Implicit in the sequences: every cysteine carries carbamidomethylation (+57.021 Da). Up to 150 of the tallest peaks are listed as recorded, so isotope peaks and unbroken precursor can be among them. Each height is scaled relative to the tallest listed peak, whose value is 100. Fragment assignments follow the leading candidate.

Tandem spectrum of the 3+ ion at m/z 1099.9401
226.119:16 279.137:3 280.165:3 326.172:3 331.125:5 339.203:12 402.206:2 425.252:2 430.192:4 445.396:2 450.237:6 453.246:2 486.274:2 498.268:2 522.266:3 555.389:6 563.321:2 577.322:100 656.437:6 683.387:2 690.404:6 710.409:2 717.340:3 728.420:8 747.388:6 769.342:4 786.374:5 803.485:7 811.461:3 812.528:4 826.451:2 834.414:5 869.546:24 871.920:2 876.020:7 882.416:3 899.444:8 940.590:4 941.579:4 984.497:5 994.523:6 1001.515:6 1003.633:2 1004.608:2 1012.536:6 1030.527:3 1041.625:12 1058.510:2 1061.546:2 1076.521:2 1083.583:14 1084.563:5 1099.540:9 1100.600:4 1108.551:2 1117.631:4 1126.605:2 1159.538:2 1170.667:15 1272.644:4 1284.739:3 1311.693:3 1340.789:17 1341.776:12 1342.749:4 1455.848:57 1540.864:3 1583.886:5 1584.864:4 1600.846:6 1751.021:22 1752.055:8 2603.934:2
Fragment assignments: 577.322 = y(5), 690.404 = y(6), 803.485 = y(7), 1117.631 = y(10), 1455.848 = y(13), 728.420 = y(13) 2+, 1583.886 = y(14), 1584.864 = y(28) 2+, 1076.521 = b(9), 1272.644 = b(11), 1340.789 = y(12)-H2O, 1341.776 = y(12)-NH3, 450.237 = b(4)-H2O, 563.321 = b(5)-H2O, 1058.510 = b(9)-H2O, 522.266 = LFNF internal
Plausible peptides:
  ELPQLFNFSPVELSIQPQLNSILIPPHAR [0.90]
Modifications: none
Chemical formula: C153H241N39O42
Intensity explained: 44%
Bonds covered: 9 of 28
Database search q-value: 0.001
Source protein: [tau protein] kinase (gsk3ab, Q9YH61)
Position in protein: 382-410
Species: Danio rerio
Observed mass: 3296.798 Da

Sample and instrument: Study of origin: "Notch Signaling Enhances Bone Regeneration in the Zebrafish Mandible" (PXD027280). Origin (species): Danio rerio. Experimental condition: material: regenerating mandible tissue. enzyme=trypsin. These spectra were measured on Q Exactive HF. Charge deconvolution was applied to those fragments whose charge was readable.